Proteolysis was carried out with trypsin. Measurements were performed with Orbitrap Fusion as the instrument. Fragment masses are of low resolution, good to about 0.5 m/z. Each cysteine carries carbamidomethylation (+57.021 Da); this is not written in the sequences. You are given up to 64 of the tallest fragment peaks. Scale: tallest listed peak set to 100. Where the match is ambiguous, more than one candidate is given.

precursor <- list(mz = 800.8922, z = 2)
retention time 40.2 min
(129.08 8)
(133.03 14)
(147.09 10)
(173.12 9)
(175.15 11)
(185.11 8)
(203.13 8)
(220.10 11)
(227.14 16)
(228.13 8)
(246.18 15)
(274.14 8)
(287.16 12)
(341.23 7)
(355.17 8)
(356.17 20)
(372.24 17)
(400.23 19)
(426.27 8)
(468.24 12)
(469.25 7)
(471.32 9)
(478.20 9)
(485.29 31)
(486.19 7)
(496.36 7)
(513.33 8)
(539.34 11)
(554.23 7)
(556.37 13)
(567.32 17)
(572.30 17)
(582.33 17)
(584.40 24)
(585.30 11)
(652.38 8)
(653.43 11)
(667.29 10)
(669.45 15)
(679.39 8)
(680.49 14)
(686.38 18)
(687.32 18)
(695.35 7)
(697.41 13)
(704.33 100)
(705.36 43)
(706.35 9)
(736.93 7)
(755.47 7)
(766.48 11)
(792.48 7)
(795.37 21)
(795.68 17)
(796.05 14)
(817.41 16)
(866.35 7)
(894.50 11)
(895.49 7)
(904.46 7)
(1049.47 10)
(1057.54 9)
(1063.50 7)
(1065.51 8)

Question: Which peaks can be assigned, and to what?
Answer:
y1	133.03
b2	173.12
y2-17	203.13
y2	220.10
b3	287.16
a4	372.24
b4	400.23
y4	478.20
a5	485.29
b5-17	496.36
b5	513.33
a6	556.37
b6-17	567.32
b6	584.40
b6 13C	585.30
a7	669.45
b7-18	679.39
b7-17	680.49
y6-17	687.32
b7	697.41
y6	704.33
y6 13C	705.36
b8-18	766.48
y7	817.41
y8	904.46

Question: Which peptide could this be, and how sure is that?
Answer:
  GDNILAISLPEEESN	0.99

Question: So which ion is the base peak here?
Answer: It is y6 at m/z 704.33: the last 6 residues (PEEESN), charge 1+.

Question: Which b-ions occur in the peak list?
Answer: b2, b3, b4, b5, b6 and b7.

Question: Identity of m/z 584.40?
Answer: Peak m/z 584.40 -> b6: the first 6 residues (GDNILA), charge 1+.

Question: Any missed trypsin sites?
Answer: The peptide contains none.